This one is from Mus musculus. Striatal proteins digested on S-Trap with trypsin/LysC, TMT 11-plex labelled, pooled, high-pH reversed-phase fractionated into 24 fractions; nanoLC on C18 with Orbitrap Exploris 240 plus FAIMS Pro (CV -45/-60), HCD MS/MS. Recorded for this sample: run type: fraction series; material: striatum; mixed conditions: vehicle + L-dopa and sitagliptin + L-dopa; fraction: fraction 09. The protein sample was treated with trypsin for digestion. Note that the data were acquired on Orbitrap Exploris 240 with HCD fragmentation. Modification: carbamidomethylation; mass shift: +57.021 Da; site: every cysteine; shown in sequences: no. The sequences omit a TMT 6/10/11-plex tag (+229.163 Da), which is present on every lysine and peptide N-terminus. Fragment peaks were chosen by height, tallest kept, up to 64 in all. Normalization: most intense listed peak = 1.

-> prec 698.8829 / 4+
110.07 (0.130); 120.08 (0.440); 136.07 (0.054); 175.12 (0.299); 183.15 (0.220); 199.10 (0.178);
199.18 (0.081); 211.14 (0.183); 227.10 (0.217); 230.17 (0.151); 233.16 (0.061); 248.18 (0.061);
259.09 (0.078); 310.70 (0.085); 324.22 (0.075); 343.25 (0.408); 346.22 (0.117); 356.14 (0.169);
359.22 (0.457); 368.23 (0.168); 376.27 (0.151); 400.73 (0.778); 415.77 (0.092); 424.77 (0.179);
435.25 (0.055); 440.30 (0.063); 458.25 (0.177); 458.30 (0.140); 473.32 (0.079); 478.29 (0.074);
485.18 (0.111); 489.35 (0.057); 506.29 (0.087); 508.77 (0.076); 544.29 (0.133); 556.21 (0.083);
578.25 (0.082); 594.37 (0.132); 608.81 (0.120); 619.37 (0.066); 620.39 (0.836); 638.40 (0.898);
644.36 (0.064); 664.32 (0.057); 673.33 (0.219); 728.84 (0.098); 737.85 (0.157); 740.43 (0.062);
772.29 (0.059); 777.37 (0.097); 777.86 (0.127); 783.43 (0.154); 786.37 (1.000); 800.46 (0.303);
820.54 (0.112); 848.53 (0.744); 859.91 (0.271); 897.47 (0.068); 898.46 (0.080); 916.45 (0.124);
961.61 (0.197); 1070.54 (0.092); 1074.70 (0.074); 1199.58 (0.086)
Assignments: 175.12 y1, 458.30 y4, 800.46 y7, 400.73 y7++, 458.25 y8++, 508.77 y9++, 544.29 y10++, 608.81 y11++, 673.33 y12++, 737.85 y13++, 786.37 y14++, 859.91 y15++, 916.45 y16++, 343.25 b1, 440.30 b2, 638.40 b4, 848.53 b6, 961.61 b7, 1074.70 b8, 783.43 y7-NH3, 897.47 y8-H2O, 898.46 y8-NH3, 1070.54 y10-NH3, 1199.58 y11-NH3, 664.32 y12-H2O++, 728.84 y13-H2O++, 777.37 y14-H2O++, 777.86 y14-NH3++, 620.39 b4-H2O, 820.54 a6, 183.15 int(PL-CO), 199.10 int(PT), 211.14 int(PL), 227.10 int(PE), 259.09 int(EE), 324.22 int(PLL), 356.14 int(PEE), 485.18 int(PEEE), 506.29 int(PPTPL), 556.21 int(PEEEA), 619.37 int(PPTPLL), 120.08 immonium F, 230.17 cleaved tag
Likeliest peptide: LPPTPLLLFPEEEATN(deam)GREGLLR, near certain, 99%
Modified residues: deamidation on N16; Mass error: -10.7 ppm; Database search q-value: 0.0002; Source protein: Lipid droplet-regulating VLDL assembly factor AUP1 (Aup1, P70295); Protein positions: 151-173; Species: Mus musculus; Residues whose order the peaks leave open: P3-T4, P5-L6, G17-E19, G20-L22